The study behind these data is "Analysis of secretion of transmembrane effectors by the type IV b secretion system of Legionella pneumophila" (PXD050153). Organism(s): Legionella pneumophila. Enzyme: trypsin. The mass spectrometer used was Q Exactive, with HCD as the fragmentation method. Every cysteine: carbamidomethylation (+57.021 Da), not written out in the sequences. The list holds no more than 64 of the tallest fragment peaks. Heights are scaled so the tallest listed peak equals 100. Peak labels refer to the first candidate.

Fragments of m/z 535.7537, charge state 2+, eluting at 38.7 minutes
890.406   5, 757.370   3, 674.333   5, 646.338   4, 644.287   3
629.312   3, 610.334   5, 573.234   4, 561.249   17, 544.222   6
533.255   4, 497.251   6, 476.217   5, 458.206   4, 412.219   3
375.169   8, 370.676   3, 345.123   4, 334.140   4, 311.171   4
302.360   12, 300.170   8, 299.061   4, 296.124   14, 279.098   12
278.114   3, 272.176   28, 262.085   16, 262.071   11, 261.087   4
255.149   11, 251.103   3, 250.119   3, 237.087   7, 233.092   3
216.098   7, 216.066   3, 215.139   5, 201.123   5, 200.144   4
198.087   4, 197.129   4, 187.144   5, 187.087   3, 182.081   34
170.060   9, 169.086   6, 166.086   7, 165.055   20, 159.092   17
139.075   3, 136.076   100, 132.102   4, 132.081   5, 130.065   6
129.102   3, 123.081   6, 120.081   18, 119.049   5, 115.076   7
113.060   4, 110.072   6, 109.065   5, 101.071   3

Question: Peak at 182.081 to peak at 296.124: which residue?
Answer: Spacing 114.043 -> asparagine (N), residue mass 114.043.

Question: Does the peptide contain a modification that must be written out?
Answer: Yes. To report: oxidation on M5.

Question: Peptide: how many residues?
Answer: A total of 9 residues.

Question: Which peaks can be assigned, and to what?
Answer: y1 (182.08), y2 (296.12), b2 (300.17), b5 (561.25), b6 (674.33), y2-H2O (278.11), y2-NH3 (279.10), b5-CH4SO (497.25), b6-CH4SO (610.33), b7-H2O (757.37), a2 (272.18), a5 (533.26), a6 (646.34), LT-CO internal (187.14), LT-H2O internal (197.13), TN-H2O internal (198.09), LT internal (215.14), TN internal (216.10), GGM[+15.9949] internal (262.09), LGGM[+15.9949] internal (375.17), M[+15.9949]LTN internal (476.22), immonium Y (136.08), immonium W (159.09)

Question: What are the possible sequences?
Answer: WLGGM[+15.9949]LTNY (confident)